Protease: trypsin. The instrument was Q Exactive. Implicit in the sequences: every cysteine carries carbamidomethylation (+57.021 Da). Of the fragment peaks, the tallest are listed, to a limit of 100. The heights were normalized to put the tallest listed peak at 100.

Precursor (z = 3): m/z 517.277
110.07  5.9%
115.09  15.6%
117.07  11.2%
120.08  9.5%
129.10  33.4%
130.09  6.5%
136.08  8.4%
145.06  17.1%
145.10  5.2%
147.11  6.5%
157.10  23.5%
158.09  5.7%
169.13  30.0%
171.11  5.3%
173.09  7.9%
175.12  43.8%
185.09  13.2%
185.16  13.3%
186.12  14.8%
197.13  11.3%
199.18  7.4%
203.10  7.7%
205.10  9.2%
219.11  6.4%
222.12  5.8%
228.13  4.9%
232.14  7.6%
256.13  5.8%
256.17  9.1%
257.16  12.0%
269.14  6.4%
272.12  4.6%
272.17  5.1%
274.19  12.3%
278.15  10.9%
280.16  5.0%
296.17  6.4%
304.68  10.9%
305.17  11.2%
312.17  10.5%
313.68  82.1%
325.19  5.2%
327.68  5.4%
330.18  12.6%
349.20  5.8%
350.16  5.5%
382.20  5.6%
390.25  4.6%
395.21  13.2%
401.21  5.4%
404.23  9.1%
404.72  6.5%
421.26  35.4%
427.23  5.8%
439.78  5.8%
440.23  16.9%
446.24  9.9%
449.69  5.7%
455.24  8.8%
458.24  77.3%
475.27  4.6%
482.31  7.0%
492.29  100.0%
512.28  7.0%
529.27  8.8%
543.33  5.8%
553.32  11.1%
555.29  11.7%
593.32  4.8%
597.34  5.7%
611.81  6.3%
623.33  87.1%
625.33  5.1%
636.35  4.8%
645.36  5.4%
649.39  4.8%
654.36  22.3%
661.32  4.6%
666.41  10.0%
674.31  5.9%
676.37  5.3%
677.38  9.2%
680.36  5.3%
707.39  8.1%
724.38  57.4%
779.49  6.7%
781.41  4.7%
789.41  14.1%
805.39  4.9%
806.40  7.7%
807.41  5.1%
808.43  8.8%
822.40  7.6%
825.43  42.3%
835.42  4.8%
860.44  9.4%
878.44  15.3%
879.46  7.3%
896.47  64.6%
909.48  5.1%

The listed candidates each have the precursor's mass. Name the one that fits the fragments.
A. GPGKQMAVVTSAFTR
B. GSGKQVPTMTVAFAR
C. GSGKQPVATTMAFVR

Pick C, GSGKQPVATTMAFVR. b and y ions matched to peaks: 2 for A, 7 for B and 16 for C.

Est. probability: 99%
Peaks accounted for: 492.29: y4; 623.33: y5; 458.24: b5; 896.47: y8; 724.38: y6; 175.12: y1; 825.43: y7; 421.26: y3; 169.13: internal PV-CO; 654.36: b7; 145.06: b2; 440.23: b5-H2O; 186.12: internal GK; 185.09: internal TT-H2O; 330.18: b4; 274.19: y2; 257.16: y2-NH3; 555.29: b6; 197.13: internal PV; 117.07: a2; 278.15: b6²⁺; 312.17: y5²⁺; 120.08: immonium F; 404.23: y3-NH3; 455.24: b10-H2O²⁺; 808.43: b9-H2O; 707.39: b8-H2O; 173.09: internal AT; 203.10: internal TT; 404.72: b9-H2O²⁺; 269.14: b6-H2O²⁺; 219.11: internal AF; 158.09: y1-NH3; 350.16: internal MAF; 327.68: b7²⁺; 401.21: internal SGKQ; 171.11: internal VA; 145.10: internal AT-CO; 325.19: internal QPV; 807.41: y7-H2O; 909.48: b10-H2O; 636.35: b7-H2O; 475.27: y4-NH3